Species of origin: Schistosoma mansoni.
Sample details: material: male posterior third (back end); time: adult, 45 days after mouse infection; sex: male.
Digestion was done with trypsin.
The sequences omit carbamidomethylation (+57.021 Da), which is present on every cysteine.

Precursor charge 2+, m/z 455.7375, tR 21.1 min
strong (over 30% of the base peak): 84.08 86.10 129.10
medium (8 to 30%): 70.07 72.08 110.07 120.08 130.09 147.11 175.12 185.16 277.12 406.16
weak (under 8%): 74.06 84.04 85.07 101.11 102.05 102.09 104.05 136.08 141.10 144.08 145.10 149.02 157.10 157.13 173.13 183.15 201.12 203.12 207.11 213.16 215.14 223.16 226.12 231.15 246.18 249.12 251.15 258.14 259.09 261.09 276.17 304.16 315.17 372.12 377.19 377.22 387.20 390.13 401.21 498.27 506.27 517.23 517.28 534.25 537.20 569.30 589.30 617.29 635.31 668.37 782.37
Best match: KFEEMVK
How sure: 0.99
Competing matches: none in contention
Mods: none; Molecular formula: C41H67N9O12S; Error: -2.8 ppm; Explained intensity: 59%; Protein match: T-complex protein 1 subunit epsilon (G4VF75); Protein positions: 289-295
Ions assigned: {"72.08": "imm. V", "84.04": "imm. E-H2O", "84.08": "imm. K-NH3", "101.11": "a1", "102.05": "imm. E", "104.05": "imm. M", "120.08": "imm. F", "129.10": "y1-H2O", "130.09": "y1-NH3", "147.11": "y1", "246.18": "y2", "276.17": "b2", "372.12": "int EEM-H2O", "377.22": "y3", "387.20": "b3-H2O", "390.13": "int EEM", "406.16": "int FEE", "506.27": "y4", "517.23": "b4-NH3", "534.25": "b4", "537.20": "int FEEM", "617.29": "y5-H2O", "635.31": "y5", "782.37": "y6"}